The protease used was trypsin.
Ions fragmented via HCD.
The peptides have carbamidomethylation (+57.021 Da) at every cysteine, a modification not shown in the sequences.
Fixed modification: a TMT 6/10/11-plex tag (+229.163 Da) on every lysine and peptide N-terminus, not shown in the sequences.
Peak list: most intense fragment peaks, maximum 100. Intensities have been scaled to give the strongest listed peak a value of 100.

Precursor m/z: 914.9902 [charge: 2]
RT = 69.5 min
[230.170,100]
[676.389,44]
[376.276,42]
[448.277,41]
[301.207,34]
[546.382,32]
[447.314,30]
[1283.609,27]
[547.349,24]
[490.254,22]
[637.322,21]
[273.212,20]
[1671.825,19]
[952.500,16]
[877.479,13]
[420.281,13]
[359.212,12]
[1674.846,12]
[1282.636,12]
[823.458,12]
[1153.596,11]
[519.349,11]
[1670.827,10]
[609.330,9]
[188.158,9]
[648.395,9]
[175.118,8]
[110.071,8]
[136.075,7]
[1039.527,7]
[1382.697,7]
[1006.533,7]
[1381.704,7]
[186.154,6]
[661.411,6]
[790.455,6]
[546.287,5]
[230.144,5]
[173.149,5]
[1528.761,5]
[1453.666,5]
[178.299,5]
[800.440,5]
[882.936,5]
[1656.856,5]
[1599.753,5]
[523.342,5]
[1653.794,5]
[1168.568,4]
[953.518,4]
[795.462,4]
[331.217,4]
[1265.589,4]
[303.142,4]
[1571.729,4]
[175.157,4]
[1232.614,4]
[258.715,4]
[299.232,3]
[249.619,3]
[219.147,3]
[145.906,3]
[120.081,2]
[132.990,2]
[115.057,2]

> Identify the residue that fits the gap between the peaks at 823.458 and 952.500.
Measured gap 129.042 versus residue mass 129.043: a match to glutamate (E).

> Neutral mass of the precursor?
1827.966 Da, where the mass equals 2 times (m/z − 1.00728).

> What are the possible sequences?
AFVEFESEDVAK
Posterior probability: 0.99

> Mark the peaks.
120.08: imm(F)
230.17: cleaved tag
273.21: a1
301.21: b1
376.28: y1
420.28: a2
447.31: y2
448.28: b2
519.35: a3
546.38: y3
547.35: b3
648.40: a4
661.41: y4
676.39: b4
790.46: y5
795.46: a5
823.46: b5
877.48: y6
952.50: b6
1006.53: y7
1039.53: b7
1153.60: y8
1168.57: b8
1265.59: b9-18
1282.64: y9
1283.61: b9
1381.70: y10
1382.70: y10 M+1
1528.76: y11

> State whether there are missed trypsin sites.
Zero missed sites.